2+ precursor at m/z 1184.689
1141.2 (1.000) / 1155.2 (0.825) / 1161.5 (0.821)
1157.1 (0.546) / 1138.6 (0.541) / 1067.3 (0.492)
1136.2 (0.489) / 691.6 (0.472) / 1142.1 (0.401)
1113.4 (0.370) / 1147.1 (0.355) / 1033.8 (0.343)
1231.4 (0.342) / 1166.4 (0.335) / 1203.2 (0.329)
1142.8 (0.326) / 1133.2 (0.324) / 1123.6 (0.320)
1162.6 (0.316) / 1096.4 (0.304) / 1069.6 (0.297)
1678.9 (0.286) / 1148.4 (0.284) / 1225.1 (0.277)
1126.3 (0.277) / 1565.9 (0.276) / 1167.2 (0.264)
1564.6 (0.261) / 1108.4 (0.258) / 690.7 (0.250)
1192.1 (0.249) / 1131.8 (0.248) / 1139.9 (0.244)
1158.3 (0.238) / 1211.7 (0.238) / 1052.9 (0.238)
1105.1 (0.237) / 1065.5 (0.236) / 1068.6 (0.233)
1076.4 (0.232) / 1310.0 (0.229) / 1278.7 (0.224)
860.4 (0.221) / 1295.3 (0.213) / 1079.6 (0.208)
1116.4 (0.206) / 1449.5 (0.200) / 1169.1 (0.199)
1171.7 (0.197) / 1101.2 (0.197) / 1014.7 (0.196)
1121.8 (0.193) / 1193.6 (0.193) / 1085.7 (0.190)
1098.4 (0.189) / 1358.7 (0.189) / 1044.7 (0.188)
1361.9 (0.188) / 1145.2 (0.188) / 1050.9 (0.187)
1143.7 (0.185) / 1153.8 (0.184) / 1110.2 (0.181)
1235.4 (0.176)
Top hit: (+229.16)-LFVTGLFSLNQDIPAFK(+229.16)
Match confidence: 90%
Mods: a TMT 6/10/11-plex tag on the N-terminus and a TMT 6/10/11-plex tag on K17
Chemical formula: C108[13C]8H180N22[15N]2O28
Monoisotopic mass: 2367.3608 Da
Bond coverage: 5 of 16
From protein: Exportin-1 (XPO1, O14980)
Species: Homo sapiens
Neutral mass: 2367.363 Da
Explained peaks:
1141.2 (1.000) (n/a) / 1155.2 (0.825) (n/a) / 1161.5 (0.821) (y8)
1157.1 (0.546) (n/a) / 1138.6 (0.541) (n/a) / 1067.3 (0.492) (n/a)
1136.2 (0.489) (n/a) / 691.6 (0.472) (y4) / 1142.1 (0.401) (n/a)
1113.4 (0.370) (n/a) / 1147.1 (0.355) (n/a) / 1033.8 (0.343) (n/a)
1231.4 (0.342) (n/a) / 1166.4 (0.335) (n/a) / 1203.2 (0.329) (n/a)
1142.8 (0.326) (n/a) / 1133.2 (0.324) (n/a) / 1123.6 (0.320) (n/a)
1162.6 (0.316) (y8 isotope) / 1096.4 (0.304) (n/a) / 1069.6 (0.297) (n/a)
1678.9 (0.286) (y13) / 1148.4 (0.284) (n/a) / 1225.1 (0.277) (n/a)
1126.3 (0.277) (n/a) / 1565.9 (0.276) (n/a) / 1167.2 (0.264) (n/a)
1564.6 (0.261) (n/a) / 1108.4 (0.258) (n/a) / 690.7 (0.250) (n/a)
1192.1 (0.249) (n/a) / 1131.8 (0.248) (n/a) / 1139.9 (0.244) (n/a)
1158.3 (0.238) (n/a) / 1211.7 (0.238) (n/a) / 1052.9 (0.238) (n/a)
1105.1 (0.237) (n/a) / 1065.5 (0.236) (n/a) / 1068.6 (0.233) (n/a)
1076.4 (0.232) (n/a) / 1310.0 (0.229) (n/a) / 1278.7 (0.224) (n/a)
860.4 (0.221) (b6) / 1295.3 (0.213) (n/a) / 1079.6 (0.208) (n/a)
1116.4 (0.206) (n/a) / 1449.5 (0.200) (n/a) / 1169.1 (0.199) (n/a)
1171.7 (0.197) (n/a) / 1101.2 (0.197) (n/a) / 1014.7 (0.196) (n/a)
1121.8 (0.193) (n/a) / 1193.6 (0.193) (n/a) / 1085.7 (0.190) (n/a)
1098.4 (0.189) (n/a) / 1358.7 (0.189) (n/a) / 1044.7 (0.188) (n/a)
1361.9 (0.188) (y10) / 1145.2 (0.188) (n/a) / 1050.9 (0.187) (n/a)
1143.7 (0.185) (n/a) / 1153.8 (0.184) (n/a) / 1110.2 (0.181) (n/a)
1235.4 (0.176) (n/a)

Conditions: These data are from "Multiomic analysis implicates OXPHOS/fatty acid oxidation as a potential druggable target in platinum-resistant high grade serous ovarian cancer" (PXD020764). Sample: Homo sapiens. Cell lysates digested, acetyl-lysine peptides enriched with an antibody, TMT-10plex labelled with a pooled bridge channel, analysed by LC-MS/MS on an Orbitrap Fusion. Conditions of this sample: material: cells; health: high grade serous ovarian cancer; extract: acetyl-lysine peptide enrichment (acetylome); multiplexed conditions: cell line pairs (platinum-sensitive and resistant), carboplatin 8 h, 24 h or vehicle, plus bridge channel. Peptides were generated by digestion with trypsin. Instrument: Orbitrap Fusion; fragmentation: CID. Fragment tolerance: 0.5 m/z.